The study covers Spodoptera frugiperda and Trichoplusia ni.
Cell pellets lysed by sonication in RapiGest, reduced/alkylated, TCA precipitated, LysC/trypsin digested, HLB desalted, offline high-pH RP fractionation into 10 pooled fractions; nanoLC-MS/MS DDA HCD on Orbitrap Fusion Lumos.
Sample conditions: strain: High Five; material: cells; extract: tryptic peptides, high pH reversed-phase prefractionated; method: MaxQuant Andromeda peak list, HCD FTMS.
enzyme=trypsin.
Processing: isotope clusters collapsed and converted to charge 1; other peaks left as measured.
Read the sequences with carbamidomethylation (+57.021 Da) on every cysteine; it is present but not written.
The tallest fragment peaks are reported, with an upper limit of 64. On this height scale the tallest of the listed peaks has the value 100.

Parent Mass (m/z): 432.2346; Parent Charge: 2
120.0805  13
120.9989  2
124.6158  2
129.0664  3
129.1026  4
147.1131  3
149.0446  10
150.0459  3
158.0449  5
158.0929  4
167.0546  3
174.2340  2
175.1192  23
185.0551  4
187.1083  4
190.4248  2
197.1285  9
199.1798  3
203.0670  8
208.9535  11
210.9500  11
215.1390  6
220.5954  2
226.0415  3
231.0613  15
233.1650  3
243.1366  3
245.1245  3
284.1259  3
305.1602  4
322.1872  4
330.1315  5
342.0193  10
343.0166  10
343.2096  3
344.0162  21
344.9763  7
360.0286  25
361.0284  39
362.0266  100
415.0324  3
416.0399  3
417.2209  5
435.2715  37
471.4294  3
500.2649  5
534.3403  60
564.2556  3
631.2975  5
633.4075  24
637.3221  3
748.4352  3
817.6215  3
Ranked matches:
- DN[Deamidated]VVIFR, 0.99
Chemical formula: C39H62N10O12
Precursor mass error: -0.3 ppm
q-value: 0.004
Peaks accounted for:
120.0805  13 = imm(F)
120.9989  2 = ?
124.6158  2 = ?
129.0664  3 = ?
129.1026  4 = ?
147.1131  3 = ?
149.0446  10 = ?
150.0459  3 = ?
158.0449  5 = ?
158.0929  4 = y1-NH3
167.0546  3 = ?
174.2340  2 = ?
175.1192  23 = y1
185.0551  4 = ?
187.1083  4 = ?
190.4248  2 = ?
197.1285  9 = ?
199.1798  3 = ?
203.0670  8 = a2
208.9535  11 = ?
210.9500  11 = ?
215.1390  6 = ?
220.5954  2 = ?
226.0415  3 = ?
231.0613  15 = b2
233.1650  3 = ?
243.1366  3 = ?
245.1245  3 = ?
284.1259  3 = ?
305.1602  4 = y2-NH3
322.1872  4 = y2
330.1315  5 = b3
342.0193  10 = ?
343.0166  10 = ?
343.2096  3 = ?
344.0162  21 = ?
344.9763  7 = ?
360.0286  25 = ?
361.0284  39 = ?
362.0266  100 = ?
415.0324  3 = ?
416.0399  3 = ?
417.2209  5 = ?
435.2715  37 = y3
471.4294  3 = ?
500.2649  5 = ?
534.3403  60 = y4
564.2556  3 = ?
631.2975  5 = ?
633.4075  24 = y5
637.3221  3 = ?
748.4352  3 = y6
817.6215  3 = ?